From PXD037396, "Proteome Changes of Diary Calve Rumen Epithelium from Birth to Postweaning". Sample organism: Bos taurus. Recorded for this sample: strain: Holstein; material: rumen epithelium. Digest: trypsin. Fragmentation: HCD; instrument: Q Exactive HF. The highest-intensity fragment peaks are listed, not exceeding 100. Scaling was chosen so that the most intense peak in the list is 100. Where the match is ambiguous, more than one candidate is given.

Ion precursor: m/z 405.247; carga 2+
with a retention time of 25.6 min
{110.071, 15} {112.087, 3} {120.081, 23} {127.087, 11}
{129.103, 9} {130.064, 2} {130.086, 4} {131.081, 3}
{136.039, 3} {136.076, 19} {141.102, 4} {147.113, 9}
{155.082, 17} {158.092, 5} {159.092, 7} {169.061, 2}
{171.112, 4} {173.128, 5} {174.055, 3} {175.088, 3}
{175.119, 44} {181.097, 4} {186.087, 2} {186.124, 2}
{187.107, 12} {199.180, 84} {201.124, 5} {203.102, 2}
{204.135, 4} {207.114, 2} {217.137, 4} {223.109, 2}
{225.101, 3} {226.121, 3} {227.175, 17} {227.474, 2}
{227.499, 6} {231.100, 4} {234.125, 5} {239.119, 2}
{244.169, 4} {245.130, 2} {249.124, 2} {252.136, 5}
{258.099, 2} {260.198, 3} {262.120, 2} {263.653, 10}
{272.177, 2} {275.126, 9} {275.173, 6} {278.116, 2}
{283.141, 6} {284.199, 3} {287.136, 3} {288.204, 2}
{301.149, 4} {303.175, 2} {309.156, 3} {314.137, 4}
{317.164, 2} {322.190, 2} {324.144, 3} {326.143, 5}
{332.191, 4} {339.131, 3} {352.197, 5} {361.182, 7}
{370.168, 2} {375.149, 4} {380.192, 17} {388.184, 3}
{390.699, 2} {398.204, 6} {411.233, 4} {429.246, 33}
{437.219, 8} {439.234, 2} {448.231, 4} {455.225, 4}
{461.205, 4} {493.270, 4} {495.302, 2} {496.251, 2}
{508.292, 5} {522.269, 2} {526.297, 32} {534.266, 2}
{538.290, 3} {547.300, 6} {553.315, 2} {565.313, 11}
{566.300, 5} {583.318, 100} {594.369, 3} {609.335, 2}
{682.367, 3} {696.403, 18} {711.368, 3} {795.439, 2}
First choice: LLGPPGAGK (confidence 0.99)
Mods: none
Formula: C37H64N10O10
Matched intensity: 54%
Backbone bonds with an ion: 8 of 8
Organism: Bos taurus
Termini: one end was not made by the enzyme
Stretches of unproven order: none
Peak assignments:
- y1, 147.113
- y2, 204.135
- y3, 275.173
- y4, 332.191
- y5, 429.246
- y6, 526.297
- y6^2, 263.653
- y7, 583.318
- y8, 696.403
- b2, 227.175
- b3, 284.199
- y1-H2O, 129.103
- y1-NH3, 130.086
- y2-H2O, 186.124
- y2-NH3, 187.107
- y7-NH3, 566.300
- a2, 199.180
- int(GP-CO), 127.087
- int(GP), 155.082
- int(LG), 171.112
- int(GAG), 186.087
- int(GPP), 252.136
- int(PGAG), 283.141
- int(GPPG), 309.156
- int(PPGAG), 380.192